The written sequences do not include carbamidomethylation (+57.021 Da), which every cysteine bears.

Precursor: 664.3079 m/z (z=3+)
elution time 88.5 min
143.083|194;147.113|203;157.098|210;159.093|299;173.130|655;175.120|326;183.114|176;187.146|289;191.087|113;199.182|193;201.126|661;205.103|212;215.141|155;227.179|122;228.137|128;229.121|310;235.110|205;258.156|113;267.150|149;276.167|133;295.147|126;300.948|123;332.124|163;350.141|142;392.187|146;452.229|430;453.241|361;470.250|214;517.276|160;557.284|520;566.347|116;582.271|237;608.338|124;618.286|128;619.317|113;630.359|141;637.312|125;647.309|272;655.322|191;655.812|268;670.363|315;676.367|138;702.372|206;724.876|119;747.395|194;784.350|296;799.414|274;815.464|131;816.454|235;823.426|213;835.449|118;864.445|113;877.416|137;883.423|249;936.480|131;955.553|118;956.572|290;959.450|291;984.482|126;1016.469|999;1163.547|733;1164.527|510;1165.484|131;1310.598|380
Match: VTMDSFFFGCELSGHTR
Probability: 0.99
Chemical formula: C87H127N23O27S2
Monoisotopic mass: 1989.8713 Da
Precursor mass error: +15.3 ppm
Bonds covered: 11 of 16
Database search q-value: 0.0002
Precursor neutral mass: 1989.902 Da
Peaks accounted for:
143.083|194 (?);147.113|203 (?);157.098|210 (?);159.093|299 (?);173.130|655 (a2);175.120|326 (y1);183.114|176 (b2-H2O);187.146|289 (?);191.087|113 (?);199.182|193 (?);201.126|661 (b2);205.103|212 (?);215.141|155 (?);227.179|122 (?);228.137|128 (?);229.121|310 (?);235.110|205 (SF internal);258.156|113 (y2-H2O);267.150|149 (FF-CO internal);276.167|133 (y2);295.147|126 (FF internal);300.948|123 (?);332.124|163 (?);350.141|142 (?);392.187|146 (?);452.229|430 (y4-H2O);453.241|361 (?);470.250|214 (y4);517.276|160 (?);557.284|520 (y5);566.347|116 (?);582.271|237 (y10^2+);608.338|124 (?);618.286|128 (?);619.317|113 (?);630.359|141 (?);637.312|125 (?);647.309|272 (?);655.322|191 (?);655.812|268 (y11^2+);670.363|315 (y6);676.367|138 (?);702.372|206 (?);724.876|119 (?);747.395|194 (?);784.350|296 (?);799.414|274 (y7);815.464|131 (?);816.454|235 (?);823.426|213 (?);835.449|118 (?);864.445|113 (?);877.416|137 (?);883.423|249 (?);936.480|131 (?);955.553|118 (?);956.572|290 (?);959.450|291 (y8);984.482|126 (?);1016.469|999 (y9);1163.547|733 (y10);1164.527|510 (?);1165.484|131 (?);1310.598|380 (y11)

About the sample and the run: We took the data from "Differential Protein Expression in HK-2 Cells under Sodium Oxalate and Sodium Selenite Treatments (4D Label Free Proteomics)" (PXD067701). Species: Homo sapiens. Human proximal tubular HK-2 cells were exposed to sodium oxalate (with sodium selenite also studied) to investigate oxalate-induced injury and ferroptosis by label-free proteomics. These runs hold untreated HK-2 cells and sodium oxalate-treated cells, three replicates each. The sample: strain: HK-2; material: cells. enzyme=trypsin. Peptides were fragmented with HCD and the spectra were recorded on Q Exactive.